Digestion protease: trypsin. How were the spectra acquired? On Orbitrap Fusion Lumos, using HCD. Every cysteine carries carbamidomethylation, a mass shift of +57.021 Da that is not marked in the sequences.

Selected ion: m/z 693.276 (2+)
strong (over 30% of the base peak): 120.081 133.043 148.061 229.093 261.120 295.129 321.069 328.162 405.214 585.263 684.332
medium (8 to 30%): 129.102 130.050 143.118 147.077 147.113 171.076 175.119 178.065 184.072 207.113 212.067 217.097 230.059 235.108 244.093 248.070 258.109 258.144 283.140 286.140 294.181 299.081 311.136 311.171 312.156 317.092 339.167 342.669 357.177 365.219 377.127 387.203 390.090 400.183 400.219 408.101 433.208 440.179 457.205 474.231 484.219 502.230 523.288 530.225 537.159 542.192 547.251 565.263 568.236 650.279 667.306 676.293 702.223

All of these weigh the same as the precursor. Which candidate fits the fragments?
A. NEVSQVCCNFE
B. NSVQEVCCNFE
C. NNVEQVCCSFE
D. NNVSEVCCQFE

Chosen: C (NNVEQVCCSFE).

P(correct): 0.99
Identified fragments: 120.081 = immonium F | 130.050 = y1-H2O | 133.043 = immonium C(cam) | 148.061 = y1 | 207.113 = int(SF-CO) | 212.067 = b2-NH3 | 217.097 = int(SF-H2O) | 229.093 = b2 | 230.059 = int(CS-H2O) | 235.108 = int(SF) | 248.070 = int(CS) | 258.109 = int(EQ) | 295.129 = y2 | 311.136 = b3-NH3 | 321.069 = int(CC) | 328.162 = b3 | 339.167 = int(VEQ-H2O) | 357.177 = int(VEQ) | 390.090 = int(CCS-H2O) | 408.101 = int(CCS) | 440.179 = b4-NH3 | 457.205 = b4 | 542.192 = y4 | 568.236 = b5-NH3 | 585.263 = b5 | 667.306 = b6-NH3 | 684.332 = b6 | 702.223 = y5